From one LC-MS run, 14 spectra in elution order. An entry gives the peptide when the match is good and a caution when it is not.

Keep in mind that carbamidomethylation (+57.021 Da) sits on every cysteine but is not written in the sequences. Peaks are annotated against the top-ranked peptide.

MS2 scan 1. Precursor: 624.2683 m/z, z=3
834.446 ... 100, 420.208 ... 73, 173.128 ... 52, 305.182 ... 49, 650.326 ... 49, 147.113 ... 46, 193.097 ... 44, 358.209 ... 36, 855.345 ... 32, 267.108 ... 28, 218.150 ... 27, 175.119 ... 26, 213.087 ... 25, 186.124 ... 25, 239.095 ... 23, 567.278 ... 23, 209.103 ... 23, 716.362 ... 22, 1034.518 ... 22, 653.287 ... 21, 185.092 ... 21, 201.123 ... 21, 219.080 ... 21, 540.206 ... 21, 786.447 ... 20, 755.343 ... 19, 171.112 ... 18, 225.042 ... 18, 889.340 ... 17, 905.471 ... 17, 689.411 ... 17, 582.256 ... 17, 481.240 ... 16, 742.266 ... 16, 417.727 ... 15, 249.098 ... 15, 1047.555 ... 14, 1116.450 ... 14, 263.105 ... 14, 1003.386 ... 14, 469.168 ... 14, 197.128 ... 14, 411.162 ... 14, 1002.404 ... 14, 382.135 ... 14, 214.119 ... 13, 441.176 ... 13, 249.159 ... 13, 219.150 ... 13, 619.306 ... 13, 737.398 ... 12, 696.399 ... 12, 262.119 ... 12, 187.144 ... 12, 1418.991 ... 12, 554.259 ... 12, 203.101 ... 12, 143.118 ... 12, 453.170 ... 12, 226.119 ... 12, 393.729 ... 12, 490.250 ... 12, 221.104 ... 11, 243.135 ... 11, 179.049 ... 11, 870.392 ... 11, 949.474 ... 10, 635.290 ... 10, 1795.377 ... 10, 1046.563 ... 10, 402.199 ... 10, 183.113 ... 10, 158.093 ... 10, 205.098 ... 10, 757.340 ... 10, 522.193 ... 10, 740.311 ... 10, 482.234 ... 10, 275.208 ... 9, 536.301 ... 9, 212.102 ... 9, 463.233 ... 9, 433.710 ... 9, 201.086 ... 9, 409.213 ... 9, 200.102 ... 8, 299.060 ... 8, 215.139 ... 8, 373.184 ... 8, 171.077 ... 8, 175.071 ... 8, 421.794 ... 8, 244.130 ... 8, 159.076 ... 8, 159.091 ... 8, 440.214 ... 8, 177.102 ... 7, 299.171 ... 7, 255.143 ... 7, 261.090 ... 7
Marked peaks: 147.113: y(1), 173.128: a(2), 183.113: b(2)-H2O, 201.123: b(2), 218.150: y(2), 305.182: y(3), 382.135: internal-DEH, 402.199: y(4)-H2O, 411.162: internal-HASD, 420.208: y(4), 453.170: internal-DEHA, 469.168: internal-SDEH, 554.259: a(5), 567.278: y(5), 582.256: b(5), 635.290: b(6)-H2O, 653.287: b(6), 740.311: b(7), 755.343: y(7), 855.345: b(8), 1002.404: b(9), 1116.450: b(10)
Proposed peptide: LSDEHASDFNMGFN[Deamidated]SAK
Estimated probability: 99%
Share of listed intensity explained: 30%
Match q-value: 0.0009
Organism: Madurella mycetomatis

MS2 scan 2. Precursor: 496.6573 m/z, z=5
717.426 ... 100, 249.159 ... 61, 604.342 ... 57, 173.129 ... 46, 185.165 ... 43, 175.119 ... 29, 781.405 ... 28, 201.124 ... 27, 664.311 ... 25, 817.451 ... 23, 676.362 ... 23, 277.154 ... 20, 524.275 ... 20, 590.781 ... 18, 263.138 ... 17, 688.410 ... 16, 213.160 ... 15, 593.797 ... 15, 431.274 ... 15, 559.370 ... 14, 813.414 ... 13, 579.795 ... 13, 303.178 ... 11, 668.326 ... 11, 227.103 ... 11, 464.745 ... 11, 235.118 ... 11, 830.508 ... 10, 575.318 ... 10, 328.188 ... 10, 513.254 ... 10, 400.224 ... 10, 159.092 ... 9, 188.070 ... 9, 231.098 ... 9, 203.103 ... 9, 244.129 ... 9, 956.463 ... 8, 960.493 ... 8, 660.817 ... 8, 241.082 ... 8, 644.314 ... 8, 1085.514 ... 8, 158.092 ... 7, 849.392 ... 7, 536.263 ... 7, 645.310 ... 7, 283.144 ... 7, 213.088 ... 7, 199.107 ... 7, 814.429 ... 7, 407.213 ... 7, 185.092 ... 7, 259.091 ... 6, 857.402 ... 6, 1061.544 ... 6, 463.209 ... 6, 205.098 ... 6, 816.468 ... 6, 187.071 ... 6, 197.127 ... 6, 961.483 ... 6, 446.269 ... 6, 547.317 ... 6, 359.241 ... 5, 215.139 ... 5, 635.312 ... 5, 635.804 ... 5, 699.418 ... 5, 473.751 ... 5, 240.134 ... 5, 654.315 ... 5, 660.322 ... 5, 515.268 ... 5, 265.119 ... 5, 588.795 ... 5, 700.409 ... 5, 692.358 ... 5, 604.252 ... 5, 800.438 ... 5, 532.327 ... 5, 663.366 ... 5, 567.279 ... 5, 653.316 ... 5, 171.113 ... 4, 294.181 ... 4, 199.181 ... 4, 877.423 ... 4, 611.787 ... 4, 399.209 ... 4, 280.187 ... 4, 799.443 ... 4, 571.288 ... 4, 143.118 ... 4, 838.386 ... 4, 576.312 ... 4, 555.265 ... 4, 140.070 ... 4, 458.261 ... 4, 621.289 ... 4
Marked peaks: 158.092: y(1)-NH3, 175.119: y(1), 205.098: b(2), 399.209: y(3), 513.254: y(4), 515.268: b(10)-NH3^2, 611.787: y(10)^2, 660.322: y(11)^2, 857.402: y(7), 956.463: y(8), 1085.514: y(9)
Proposed peptide: FGTDKN[Deamidated]VIVALPHEVNMVNHSR via the M+1 peak
Estimated probability: 70%

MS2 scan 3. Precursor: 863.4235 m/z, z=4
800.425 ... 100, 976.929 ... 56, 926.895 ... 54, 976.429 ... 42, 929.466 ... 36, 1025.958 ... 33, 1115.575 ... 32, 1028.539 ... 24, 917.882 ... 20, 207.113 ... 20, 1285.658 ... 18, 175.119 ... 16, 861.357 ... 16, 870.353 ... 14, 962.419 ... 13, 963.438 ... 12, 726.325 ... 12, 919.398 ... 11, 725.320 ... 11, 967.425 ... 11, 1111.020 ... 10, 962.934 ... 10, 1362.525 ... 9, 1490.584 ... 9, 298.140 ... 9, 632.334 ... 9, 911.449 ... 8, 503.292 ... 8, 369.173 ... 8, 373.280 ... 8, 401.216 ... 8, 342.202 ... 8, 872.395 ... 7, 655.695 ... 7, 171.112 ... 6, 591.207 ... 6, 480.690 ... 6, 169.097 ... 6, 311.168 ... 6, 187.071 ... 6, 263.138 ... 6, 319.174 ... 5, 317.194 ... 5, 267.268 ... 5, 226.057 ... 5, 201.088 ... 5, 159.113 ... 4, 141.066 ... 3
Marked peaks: 169.097: internal-PA, 171.112: b(2), 175.119: y(1), 201.088: internal-AE, 298.140: internal-EPA, 311.168: b(4)-H2O, 317.194: y(3), 503.292: y(5), 632.334: y(6), 800.425: y(8), 861.357: b(20)-NH3^2, 911.449: y(9)-H2O, 917.882: b(21)-H2O^2, 926.895: b(21)^2, 929.466: y(9), 967.425: b(22)-H2O^2, 976.429: b(22)^2, 976.929: b(22)^2 iso1, 1025.958: b(23)^2, 1028.539: y(10), 1111.020: b(25)^2, 1115.575: y(11), 1285.658: y(13)
Proposed peptide: LGGTSATSHDGSAHNGGGSSNVVIGISVEPAESVAAR via the M+2 peak
Estimated probability: 90%
Share of listed intensity explained: 71%
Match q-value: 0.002
Organism: Madurella mycetomatis

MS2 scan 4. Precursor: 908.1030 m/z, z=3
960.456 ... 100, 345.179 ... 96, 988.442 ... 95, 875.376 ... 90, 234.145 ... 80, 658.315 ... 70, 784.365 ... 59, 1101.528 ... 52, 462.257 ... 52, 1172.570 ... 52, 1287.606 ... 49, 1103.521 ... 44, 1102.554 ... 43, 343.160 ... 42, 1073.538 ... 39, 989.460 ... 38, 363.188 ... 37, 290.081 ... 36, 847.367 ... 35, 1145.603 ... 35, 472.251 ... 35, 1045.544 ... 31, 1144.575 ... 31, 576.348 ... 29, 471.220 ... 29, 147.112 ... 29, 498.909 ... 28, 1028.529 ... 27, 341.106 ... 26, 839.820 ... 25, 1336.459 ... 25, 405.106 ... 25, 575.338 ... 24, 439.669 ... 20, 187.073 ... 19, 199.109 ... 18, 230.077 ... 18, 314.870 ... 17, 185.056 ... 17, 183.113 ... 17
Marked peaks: 147.112: y(1), 187.073: internal-GE, 230.077: internal-DN, 234.145: y(2), 290.081: internal-CE, 343.160: internal-VQD, 345.179: y(3)-H2O, 363.188: y(3), 405.106: internal-DCE, 462.257: y(4), 471.220: internal-QDNL, 472.251: b(4), 575.338: y(5), 658.315: b(6), 847.367: a(8), 875.376: b(8), 960.456: a(9), 988.442: b(9), 1028.529: y(9)-NH3, 1045.544: y(9), 1073.538: a(10), 1101.528: b(10), 1144.575: a(11), 1172.570: b(11), 1287.606: b(12)
Proposed peptide: RSEVGEGCILADCEVQDNLLVESK via the M+2 peak
Estimated probability: 99%
Share of listed intensity explained: 73%
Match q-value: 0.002
Organism: Madurella mycetomatis

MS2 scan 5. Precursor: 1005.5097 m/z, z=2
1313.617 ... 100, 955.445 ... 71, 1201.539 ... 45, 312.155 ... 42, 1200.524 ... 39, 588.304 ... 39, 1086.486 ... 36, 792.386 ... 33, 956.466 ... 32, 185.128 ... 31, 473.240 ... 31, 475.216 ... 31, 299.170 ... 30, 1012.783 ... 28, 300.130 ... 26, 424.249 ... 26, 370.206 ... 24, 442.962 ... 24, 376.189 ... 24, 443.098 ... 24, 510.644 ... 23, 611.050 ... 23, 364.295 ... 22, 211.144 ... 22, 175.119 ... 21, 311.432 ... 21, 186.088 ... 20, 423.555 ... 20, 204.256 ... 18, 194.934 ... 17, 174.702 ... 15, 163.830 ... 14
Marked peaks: 175.119: y(1), 185.128: b(2), 299.170: internal-ANI, 300.130: internal-NAN, 792.386: y(7), 955.445: y(8), 1086.486: y(9), 1200.524: y(10), 1313.617: y(11)
Proposed peptide: LAVNANIINMYGTTETQR via the M+1 peak
Estimated probability: 90%
Share of listed intensity explained: 40%
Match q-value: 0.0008
Organism: Madurella mycetomatis

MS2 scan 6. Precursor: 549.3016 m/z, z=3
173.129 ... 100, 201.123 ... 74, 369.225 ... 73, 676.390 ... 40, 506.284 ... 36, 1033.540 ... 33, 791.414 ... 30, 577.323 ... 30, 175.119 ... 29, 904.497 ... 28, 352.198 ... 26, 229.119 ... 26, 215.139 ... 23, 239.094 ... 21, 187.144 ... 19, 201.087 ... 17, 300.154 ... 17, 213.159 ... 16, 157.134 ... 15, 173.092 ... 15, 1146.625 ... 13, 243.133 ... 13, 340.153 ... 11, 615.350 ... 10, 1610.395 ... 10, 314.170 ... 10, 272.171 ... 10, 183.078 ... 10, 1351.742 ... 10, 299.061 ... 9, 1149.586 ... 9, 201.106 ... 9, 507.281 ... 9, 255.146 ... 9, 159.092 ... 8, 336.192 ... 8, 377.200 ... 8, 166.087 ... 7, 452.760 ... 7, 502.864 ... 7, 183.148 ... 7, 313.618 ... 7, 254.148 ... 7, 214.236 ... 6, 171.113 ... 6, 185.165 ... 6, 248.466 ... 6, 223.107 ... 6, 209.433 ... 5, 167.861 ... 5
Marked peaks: 171.113: internal-VA, 173.092: internal-EA-CO, 173.129: a(2), 175.119: y(1), 183.078: internal-EA-H2O, 185.165: internal-LV-CO, 201.087: internal-EA, 201.123: b(2), 213.159: internal-LV, 215.139: internal-LE-CO, 229.119: internal-VE, 243.133: internal-LE, 255.146: y(2)-NH3, 272.171: y(2), 300.154: internal-VEA, 314.170: internal-EAL, 352.198: y(3)-NH3, 369.225: y(3), 452.760: y(8)^2, 506.284: y(4), 577.323: y(5), 676.390: y(6), 791.414: y(7), 904.497: y(8), 1033.540: y(9), 1146.625: y(10)
Proposed peptide: SLVEALELDVAHPPR
Estimated probability: 99%
Share of listed intensity explained: 76%
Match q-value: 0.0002
Organism: Madurella mycetomatis

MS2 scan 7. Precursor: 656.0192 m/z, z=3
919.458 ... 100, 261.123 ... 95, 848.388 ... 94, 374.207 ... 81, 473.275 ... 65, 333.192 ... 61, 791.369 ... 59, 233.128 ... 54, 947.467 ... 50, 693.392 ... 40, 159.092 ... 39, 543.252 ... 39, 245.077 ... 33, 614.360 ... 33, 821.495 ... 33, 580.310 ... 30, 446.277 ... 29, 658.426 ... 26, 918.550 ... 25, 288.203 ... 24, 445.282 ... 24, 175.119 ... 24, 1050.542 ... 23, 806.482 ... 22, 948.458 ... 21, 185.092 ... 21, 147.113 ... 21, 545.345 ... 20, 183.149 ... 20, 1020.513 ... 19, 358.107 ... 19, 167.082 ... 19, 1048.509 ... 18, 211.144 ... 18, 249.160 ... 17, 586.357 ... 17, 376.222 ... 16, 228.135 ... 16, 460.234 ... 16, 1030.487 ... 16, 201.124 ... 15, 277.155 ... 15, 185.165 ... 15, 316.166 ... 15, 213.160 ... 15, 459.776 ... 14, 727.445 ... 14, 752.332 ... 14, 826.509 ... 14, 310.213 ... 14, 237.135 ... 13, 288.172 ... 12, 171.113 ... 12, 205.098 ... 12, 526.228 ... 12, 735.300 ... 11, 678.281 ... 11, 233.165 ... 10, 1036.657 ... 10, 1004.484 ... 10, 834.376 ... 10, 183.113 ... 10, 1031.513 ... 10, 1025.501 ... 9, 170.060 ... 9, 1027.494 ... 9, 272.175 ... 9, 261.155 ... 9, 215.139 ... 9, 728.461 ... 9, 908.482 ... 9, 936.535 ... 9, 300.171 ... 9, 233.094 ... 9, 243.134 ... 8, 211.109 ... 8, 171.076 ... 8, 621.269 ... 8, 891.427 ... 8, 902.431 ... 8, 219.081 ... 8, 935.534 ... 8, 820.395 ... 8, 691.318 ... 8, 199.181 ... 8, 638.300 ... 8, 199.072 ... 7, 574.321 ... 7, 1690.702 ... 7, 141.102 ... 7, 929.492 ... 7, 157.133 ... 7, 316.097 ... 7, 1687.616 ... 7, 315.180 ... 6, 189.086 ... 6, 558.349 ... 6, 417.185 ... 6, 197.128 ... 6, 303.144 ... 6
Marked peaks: 147.113: y(1), 159.092: immonium W, 211.109: b(2)-NH3, 228.135: b(2), 315.180: y(2)-H2O, 316.166: y(2)-NH3, 333.192: y(2), 374.207: internal-PYI, 376.222: internal-YIV, 446.277: y(3), 459.776: y(7)^2, 473.275: internal-PYIV, 545.345: y(4), 580.310: y(14)^3, 586.357: internal-PYIVI, 658.426: y(5), 791.369: b(6), 820.395: a(7), 821.495: y(6), 848.388: b(7), 918.550: y(7), 919.458: a(8), 947.467: b(8), 1020.513: a(9), 1030.487: b(9)-H2O, 1048.509: b(9)
Proposed peptide: LNYREDGVTPYIVIWK
Estimated probability: 99%
Share of listed intensity explained: 45%
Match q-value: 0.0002

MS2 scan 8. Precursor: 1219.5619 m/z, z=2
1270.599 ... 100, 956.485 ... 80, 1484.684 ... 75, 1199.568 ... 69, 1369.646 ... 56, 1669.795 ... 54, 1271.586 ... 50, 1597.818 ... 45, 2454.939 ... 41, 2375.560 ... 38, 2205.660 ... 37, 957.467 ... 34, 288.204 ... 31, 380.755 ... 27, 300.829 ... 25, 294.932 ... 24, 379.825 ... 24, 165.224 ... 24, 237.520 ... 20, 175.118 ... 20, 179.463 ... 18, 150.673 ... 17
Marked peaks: 175.118: y(1), 288.204: y(2), 956.485: y(8), 1199.568: y(11), 1270.599: y(12), 1484.684: y(14)
Proposed peptide: TSGGSTDYAIDVAGADYSFAAELR via the M+1 peak
Estimated probability: 90%
Share of listed intensity explained: 41%
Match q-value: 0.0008
Organism: Madurella mycetomatis

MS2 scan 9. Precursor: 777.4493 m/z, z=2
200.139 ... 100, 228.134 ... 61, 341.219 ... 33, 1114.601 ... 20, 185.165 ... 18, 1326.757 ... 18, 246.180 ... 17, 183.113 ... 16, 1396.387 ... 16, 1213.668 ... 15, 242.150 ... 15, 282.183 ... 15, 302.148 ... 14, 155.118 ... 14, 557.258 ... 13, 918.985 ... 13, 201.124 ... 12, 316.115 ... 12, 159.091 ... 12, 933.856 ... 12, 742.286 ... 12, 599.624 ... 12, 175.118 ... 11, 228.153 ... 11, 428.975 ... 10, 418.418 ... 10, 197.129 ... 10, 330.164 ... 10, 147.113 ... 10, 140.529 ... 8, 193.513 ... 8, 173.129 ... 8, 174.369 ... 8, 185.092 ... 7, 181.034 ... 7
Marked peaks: 147.113: y(1), 200.139: a(2), 228.134: b(2), 242.150: internal-QL, 246.180: y(2), 316.115: internal-DAE, 341.219: b(3), 1114.601: y(10), 1213.668: y(11), 1326.757: y(12)
Proposed peptide: NLIVDAEQLQALVK
Estimated probability: 85%
Share of listed intensity explained: 51%
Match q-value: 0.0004
Organism: Madurella mycetomatis

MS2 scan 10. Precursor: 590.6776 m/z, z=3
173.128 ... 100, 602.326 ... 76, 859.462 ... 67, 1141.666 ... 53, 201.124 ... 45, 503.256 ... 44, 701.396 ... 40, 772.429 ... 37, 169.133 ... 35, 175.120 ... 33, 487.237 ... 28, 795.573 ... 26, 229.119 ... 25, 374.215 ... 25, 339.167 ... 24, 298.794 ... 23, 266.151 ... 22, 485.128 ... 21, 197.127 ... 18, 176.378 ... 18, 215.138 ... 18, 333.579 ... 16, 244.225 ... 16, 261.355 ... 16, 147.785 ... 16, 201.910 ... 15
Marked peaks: 169.133: internal-PV-CO, 173.128: a(2), 175.120: y(1), 197.127: internal-PV, 201.124: b(2), 215.138: internal-TL, 229.119: internal-VE, 374.215: y(3), 503.256: y(4), 602.326: y(5), 701.396: y(6), 772.429: y(7), 859.462: y(8)
Proposed peptide: SLVTLPVSLSAVVEAQR via the M+1 peak
Estimated probability: 99%
Share of listed intensity explained: 66%
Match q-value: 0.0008
Organism: Madurella mycetomatis

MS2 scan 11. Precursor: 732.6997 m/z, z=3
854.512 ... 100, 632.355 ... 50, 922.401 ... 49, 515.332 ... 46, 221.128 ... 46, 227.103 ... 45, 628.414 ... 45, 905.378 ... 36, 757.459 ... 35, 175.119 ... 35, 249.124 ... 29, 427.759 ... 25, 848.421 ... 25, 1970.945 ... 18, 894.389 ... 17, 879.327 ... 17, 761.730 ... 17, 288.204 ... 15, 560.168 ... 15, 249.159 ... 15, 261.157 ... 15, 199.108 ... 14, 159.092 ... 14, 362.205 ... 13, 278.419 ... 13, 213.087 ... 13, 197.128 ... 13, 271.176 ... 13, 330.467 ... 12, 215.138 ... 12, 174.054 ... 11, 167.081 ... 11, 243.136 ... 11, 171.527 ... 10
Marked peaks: 175.119: y(1), 199.108: internal-PE-CO, 213.087: internal-DP, 215.138: internal-LE-CO, 221.128: a(2), 227.103: internal-PE, 243.136: internal-LE, 249.124: b(2), 271.176: y(2)-NH3, 288.204: y(2), 362.205: b(3), 427.759: y(7)^2, 515.332: y(4), 628.414: y(5), 757.459: y(6), 854.512: y(7)
Proposed peptide: TFLEYLGN[Deamidated]GETDPEIVQLR via the M+1 peak
Estimated probability: 90%
Share of listed intensity explained: 58%
Organism: Madurella mycetomatis

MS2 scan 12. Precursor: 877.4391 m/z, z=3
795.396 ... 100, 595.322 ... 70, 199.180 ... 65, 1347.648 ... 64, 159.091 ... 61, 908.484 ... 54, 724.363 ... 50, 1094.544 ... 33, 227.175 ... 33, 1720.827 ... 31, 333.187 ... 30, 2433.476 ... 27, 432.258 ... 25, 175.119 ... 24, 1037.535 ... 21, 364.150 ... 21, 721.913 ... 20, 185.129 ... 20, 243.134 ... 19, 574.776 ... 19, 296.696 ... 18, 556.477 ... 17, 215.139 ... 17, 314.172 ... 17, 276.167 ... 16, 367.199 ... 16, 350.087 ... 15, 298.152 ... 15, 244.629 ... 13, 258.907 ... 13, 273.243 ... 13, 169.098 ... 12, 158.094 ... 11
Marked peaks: 158.094: y(1)-NH3, 159.091: immonium W, 175.119: y(1), 185.129: internal-AL, 199.180: a(2), 215.139: internal-LE-CO, 227.175: b(2), 243.134: internal-LE, 276.167: y(2), 314.172: internal-LEA, 333.187: y(3), 364.150: internal-AEY, 432.258: y(4), 595.322: y(5), 724.363: y(6), 795.396: y(7), 908.484: y(8), 1037.535: y(9), 1094.544: y(10), 1347.648: b(11)
Proposed peptide: LLEALERYDEDWGEIAEYVGTR via the M+3 peak
Estimated probability: 90%
Share of listed intensity explained: 77%
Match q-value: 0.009
Organism: Madurella mycetomatis

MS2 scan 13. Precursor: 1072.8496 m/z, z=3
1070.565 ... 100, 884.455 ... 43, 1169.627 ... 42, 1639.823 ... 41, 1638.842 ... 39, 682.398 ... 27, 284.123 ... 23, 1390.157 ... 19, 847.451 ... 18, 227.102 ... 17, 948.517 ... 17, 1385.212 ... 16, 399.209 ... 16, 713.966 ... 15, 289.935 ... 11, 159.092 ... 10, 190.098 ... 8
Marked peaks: 159.092: immonium W, 227.102: internal-PE, 284.123: internal-ADP, 399.209: y(3), 682.398: y(6), 884.455: y(8), 1070.565: y(10), 1169.627: y(11), 1638.842: y(15)
Proposed peptide: IGVEEGDDGEYLLADPEGWVSVSDVLAHSR via the M+2 peak
Estimated probability: 60%

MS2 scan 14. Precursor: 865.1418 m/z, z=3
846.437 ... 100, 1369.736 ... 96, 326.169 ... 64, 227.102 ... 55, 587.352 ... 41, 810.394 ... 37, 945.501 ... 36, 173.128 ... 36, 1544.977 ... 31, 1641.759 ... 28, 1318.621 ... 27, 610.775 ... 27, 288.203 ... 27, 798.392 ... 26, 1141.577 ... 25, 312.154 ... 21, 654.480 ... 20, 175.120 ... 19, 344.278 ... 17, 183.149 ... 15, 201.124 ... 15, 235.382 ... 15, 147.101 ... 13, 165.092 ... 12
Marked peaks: 173.128: a(2), 175.120: y(1), 201.124: b(2), 227.102: internal-PE, 288.203: y(2), 312.154: internal-VPD, 326.169: internal-PEV, 587.352: y(5), 846.437: y(8), 945.501: y(9), 1369.736: y(13)
Proposed peptide: TVPDVSTALNIIPEVVVGSDAVELR
Estimated probability: 90%
Share of listed intensity explained: 63%
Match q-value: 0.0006
Organism: Madurella mycetomatis

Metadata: Sample source (organism): Madurella mycetomatis. The sample: strain: MM55; material: mycelia; treatment: iron limitation; time: 7 days; medium: iron-deplete yeast nitrogen base with glucose and glutamine, pH 6.5; extract: SDS lysate, FASP tryptic digest. Proteolytic enzyme: trypsin. Mass spectrometer: Q Exactive. Fragmentation method: HCD.